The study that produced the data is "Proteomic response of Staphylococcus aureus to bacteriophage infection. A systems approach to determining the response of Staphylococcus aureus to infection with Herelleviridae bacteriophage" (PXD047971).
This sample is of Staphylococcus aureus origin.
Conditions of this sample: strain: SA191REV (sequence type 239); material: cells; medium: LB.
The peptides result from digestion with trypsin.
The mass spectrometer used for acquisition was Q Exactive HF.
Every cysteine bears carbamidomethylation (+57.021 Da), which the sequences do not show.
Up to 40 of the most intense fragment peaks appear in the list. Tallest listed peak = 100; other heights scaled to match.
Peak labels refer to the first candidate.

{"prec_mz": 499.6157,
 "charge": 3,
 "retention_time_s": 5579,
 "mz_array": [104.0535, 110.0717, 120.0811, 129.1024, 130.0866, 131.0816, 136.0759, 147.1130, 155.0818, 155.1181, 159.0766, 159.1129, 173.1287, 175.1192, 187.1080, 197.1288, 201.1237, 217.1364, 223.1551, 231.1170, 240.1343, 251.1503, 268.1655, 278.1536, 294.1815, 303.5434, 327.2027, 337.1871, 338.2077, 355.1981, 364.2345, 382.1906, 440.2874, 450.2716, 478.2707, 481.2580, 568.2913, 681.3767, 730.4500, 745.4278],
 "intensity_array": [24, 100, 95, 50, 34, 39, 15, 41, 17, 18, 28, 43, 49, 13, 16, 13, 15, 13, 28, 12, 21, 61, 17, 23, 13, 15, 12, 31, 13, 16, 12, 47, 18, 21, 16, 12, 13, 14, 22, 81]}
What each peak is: 147.1130 [y1+], 278.1536 [y2+], 478.2707 [y4+], 745.4278 [y7+], 159.0766 [b2+], 129.1024 [y1-H2O+], 130.0866 [y1-NH3+], 240.1343 [b3-H2O+], 131.0816 [a2+], 268.1655 [internal LPG], 355.1981 [internal PGLS], 364.2345 [internal LHL], 382.1906 [internal MLH], 481.2580 [internal VMLH], 104.0535 [immonium M], 110.0717 [immonium H]
Top hit: ASVMLHLPGLSIMK
Match probability: 90%
Other possibilities: n/a
Molecular formula: C67H117N17O17S2 | Monoisotopic mass: 1495.8255 Da | Explained intensity: 49% | Cleavages seen: 5 of 13 | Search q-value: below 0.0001 | Source protein: Protein-arginine kinase (mcsB, P65205) | Residues: 167-180